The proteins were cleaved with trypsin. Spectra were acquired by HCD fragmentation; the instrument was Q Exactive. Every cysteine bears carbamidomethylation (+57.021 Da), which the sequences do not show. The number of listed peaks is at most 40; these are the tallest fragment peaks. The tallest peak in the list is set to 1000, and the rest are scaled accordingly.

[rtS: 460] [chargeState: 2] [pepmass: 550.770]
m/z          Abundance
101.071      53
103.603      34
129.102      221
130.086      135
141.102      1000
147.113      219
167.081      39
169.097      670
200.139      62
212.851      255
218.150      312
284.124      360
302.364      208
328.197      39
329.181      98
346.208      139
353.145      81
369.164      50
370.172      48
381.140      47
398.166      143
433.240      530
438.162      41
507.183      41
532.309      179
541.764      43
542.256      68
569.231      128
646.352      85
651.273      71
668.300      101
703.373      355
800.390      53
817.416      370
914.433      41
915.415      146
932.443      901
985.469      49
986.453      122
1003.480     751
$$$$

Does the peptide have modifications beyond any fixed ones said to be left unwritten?
No, nothing to report.

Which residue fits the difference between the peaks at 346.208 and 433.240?
Subtraction gives 87.032, which matches the residue mass of serine (S) (87.032).

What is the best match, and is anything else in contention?
PADNGNVSQAK [0.99]

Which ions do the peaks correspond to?
a2 = 141.10, y9 = 932.44, y10 = 1003.48, b2 = 169.10, y4 = 433.24, y8 = 817.42, b3 = 284.12, y7 = 703.37, y2 = 218.15, y1-18 = 129.10, y1 = 147.11, y5 = 532.31, y9-17 = 915.42, b4 = 398.17, y3 = 346.21, y1-17 = 130.09, b6 = 569.23, y10-17 = 986.45, b7 = 668.30, y3-17 = 329.18, y6 = 646.35, b7-17 = 651.27, p-17(2+) = 542.26, y2-18 = 200.14, imm. Q = 101.07, y8-17 = 800.39, y10-18 = 985.47, a4 = 370.17, b4-17 = 381.14, p-18(2+) = 541.76, y9-18 = 914.43, b5-17 = 438.16, y3-18 = 328.20

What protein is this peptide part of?
Transporter (JBJ86_07890, A0A128XDU8), residues 354 to 364; the same sequence is also encoded elsewhere (other genes: 2).

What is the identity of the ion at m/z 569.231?
m/z 569.231 is b6: the first 6 residues (PADNGN), charge 1+.